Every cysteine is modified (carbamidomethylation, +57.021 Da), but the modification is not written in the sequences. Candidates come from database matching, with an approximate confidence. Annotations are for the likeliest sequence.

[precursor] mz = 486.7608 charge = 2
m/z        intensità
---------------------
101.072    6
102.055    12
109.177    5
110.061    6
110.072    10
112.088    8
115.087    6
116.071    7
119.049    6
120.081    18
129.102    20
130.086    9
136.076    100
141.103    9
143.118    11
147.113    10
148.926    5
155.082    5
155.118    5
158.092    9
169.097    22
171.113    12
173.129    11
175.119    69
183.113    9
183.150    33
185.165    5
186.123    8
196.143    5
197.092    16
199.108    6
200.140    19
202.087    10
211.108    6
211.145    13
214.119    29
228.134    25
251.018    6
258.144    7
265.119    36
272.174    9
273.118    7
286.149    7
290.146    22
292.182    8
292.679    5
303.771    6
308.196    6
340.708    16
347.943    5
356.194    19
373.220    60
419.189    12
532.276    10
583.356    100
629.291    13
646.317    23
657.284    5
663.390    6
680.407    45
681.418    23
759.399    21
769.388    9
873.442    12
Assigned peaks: y1 +R at 175.119, y2 +D at 290.146, y3 +E at 419.189, y4 +L at 532.276, y5 +N at 646.317, y6 +I at 759.399, y7 +N at 873.442, b2 +VN at 214.119, y1-NH3 at 158.092, y2-NH3 at 273.118, y5-NH3 at 629.291, b2-NH3 at 197.092, a2 at 186.123, E immonium at 102.055, R-NH3 immonium at 112.088
Proposed sequence: VNINLEDR (0.99)
Chemical formula: C40H69N13O15 | Precursor error: +3.5 ppm | Cleavages seen: 7 of 7 | Protein match: Copper transport protein ATOX1 (Atox1, M9PD88) | Location: 33-40 | Taxon: Drosophila melanogaster

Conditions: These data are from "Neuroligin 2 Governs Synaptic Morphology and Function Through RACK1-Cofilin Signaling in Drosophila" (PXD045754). The biological material was derived from Drosophila melanogaster. Sample details: extract: affinity pull-down. The proteins had been digested by trypsin. For these measurements the instrument was Q Exactive and fragmentation was done by HCD.